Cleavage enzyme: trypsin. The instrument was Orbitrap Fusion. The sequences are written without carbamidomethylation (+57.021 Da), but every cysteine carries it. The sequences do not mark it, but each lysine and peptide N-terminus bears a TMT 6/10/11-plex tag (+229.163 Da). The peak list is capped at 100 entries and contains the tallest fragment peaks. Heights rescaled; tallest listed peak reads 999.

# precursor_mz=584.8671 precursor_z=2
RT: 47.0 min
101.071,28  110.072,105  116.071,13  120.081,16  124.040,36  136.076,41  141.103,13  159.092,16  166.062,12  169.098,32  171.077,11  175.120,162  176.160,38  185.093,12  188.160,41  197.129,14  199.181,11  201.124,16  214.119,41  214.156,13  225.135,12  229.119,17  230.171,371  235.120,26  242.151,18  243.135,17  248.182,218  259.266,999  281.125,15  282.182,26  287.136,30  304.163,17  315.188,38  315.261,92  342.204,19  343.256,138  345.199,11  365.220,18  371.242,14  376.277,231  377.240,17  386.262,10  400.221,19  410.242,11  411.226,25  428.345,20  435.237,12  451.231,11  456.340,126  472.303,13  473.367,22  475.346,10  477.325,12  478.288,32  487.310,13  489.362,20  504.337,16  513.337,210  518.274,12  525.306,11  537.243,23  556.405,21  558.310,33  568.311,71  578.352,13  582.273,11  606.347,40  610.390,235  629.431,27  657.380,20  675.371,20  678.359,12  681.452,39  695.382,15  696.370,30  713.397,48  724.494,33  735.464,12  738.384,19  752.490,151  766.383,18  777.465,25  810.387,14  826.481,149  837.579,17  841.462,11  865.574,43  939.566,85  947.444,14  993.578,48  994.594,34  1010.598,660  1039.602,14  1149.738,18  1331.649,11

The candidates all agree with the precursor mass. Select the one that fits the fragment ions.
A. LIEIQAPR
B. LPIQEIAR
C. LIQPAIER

The peptide is LIQPAIER (C).

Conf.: 99%
Annotated peaks:
- y1, 175.120
- y2, 304.163
- y6, 713.397
- y7, 826.481
- b1, 343.256
- b2, 456.340
- b4, 681.452
- b5, 752.490
- b6, 865.574
- y2-NH3, 287.136
- y3-NH3, 400.221
- y5-NH3, 568.311
- y6-H2O, 695.382
- y6-NH3, 696.370
- b5-NH3, 735.464
- a1, 315.261
- a2, 428.345
- a3, 556.405
- a5, 724.494
- a6, 837.579
- PAI internal, 282.182
- IQPA internal, 410.242
- PAIE internal, 411.226
- immonium Q, 101.071
- cleaved tag, 230.171